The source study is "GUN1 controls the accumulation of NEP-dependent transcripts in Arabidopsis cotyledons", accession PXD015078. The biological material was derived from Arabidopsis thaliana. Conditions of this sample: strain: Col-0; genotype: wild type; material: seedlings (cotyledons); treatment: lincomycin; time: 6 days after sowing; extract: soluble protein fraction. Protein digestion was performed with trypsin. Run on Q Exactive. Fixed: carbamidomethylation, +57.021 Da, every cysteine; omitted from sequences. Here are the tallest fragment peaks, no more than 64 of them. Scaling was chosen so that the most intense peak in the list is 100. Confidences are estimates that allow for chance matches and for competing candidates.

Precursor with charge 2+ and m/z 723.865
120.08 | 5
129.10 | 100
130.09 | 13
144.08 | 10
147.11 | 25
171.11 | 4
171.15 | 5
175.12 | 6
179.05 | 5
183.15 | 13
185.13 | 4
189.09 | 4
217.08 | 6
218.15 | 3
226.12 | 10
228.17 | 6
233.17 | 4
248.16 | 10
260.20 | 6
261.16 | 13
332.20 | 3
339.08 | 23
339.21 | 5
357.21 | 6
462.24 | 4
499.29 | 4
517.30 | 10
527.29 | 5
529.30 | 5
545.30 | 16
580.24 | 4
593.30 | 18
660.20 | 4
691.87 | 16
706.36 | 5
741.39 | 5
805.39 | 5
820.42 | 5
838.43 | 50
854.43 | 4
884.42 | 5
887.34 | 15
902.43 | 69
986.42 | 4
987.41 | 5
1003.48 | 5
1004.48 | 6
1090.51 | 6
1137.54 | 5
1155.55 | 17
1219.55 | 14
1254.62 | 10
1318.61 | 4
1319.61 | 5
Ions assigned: 147.11 y1, 260.20 y2, 593.30 y5, 805.39 y7, 902.43 y8, 1003.48 y9, 1090.51 y10, 1219.55 y11, 1318.61 y12, 228.17 b2, 357.21 b3, 545.30 b5, 854.43 b8, 129.10 y1-H2O, 130.09 y1-NH3, 529.30 y5-CH4SO, 741.39 y7-CH4SO, 838.43 y8-CH4SO, 884.42 y8-H2O, 1155.55 y11-CH4SO, 1254.62 y12-CH4SO, 339.21 b3-H2O, 527.29 b5-H2O, 517.30 a5, 691.87 prec-CH4SO 2+, 1004.48 y9 isotope, 1319.61 y12 isotope
Candidates: {"KVESTPPDGM(+15.99)ELK": 0.99}
Modified residues: oxidation on M10; Formula: C61H103N15O23S; Theoretical neutral mass: 1445.7072 Da; Intensity explained: 71%; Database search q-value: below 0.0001; Measured neutral mass: 1445.715 Da; Order not fixed by the main ion series: P7-D8, G9-E11